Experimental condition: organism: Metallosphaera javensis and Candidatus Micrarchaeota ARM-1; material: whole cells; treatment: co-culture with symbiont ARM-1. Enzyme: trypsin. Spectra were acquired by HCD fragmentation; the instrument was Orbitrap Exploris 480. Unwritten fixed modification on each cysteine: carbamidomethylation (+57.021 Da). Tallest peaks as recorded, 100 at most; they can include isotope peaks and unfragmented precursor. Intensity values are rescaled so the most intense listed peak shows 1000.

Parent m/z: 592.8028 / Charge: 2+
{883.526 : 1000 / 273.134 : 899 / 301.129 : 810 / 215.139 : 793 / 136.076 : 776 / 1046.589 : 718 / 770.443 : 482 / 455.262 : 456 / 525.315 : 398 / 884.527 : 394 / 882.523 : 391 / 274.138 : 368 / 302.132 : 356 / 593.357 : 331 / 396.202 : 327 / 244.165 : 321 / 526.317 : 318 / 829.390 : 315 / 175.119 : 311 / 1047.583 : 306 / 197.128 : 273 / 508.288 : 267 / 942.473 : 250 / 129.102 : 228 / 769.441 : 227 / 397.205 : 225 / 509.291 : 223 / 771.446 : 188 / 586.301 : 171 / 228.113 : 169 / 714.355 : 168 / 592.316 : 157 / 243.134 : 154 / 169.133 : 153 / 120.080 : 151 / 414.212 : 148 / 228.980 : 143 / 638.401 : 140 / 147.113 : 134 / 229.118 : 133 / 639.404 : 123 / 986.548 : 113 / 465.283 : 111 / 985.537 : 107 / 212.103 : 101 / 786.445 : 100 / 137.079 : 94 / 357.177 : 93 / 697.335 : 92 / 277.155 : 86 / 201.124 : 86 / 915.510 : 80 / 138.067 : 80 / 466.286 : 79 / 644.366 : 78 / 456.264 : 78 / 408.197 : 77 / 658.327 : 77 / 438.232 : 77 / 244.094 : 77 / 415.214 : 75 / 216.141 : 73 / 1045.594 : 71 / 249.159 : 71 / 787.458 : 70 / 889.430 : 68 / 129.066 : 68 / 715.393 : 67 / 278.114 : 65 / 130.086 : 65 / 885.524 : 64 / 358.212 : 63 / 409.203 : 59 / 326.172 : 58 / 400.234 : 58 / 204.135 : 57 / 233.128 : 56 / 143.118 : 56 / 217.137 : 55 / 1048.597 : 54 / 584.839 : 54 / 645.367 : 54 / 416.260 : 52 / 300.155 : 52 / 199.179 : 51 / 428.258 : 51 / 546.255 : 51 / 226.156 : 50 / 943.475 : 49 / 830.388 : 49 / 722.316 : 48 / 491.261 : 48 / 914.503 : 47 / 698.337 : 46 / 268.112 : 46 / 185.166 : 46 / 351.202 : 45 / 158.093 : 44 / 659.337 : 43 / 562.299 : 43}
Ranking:
1) EILDQMPNPK (99%)
Modifications: none
Chemical formula: C51H85N13O17S
Precursor mass error: +0.3 ppm
Explained intensity: 21%
Neutral mass: 1183.591 Da
Peak assignments: 147.113 y_1 +K; 244.165 y_2 +P; 358.212 y_3 +N; 455.262 y_4 +P; 586.301 y_5 +M; 714.355 y_6 +Q; 829.390 y_7 +D; 942.473 y_8 +L; 243.134 b_2 +EI; 129.102 y_1-H2O; 130.086 y_1-NH3; 226.156 y_2-H2O; 438.232 y_4-NH3; 697.335 y_6-NH3; 215.139 a_2; 357.177 LDQ internal; 216.141 a_2 M+1; 456.264 y_4 M+1; 698.337 y_6-NH3 M+1; 830.388 y_7 M+1; 943.475 y_8 M+1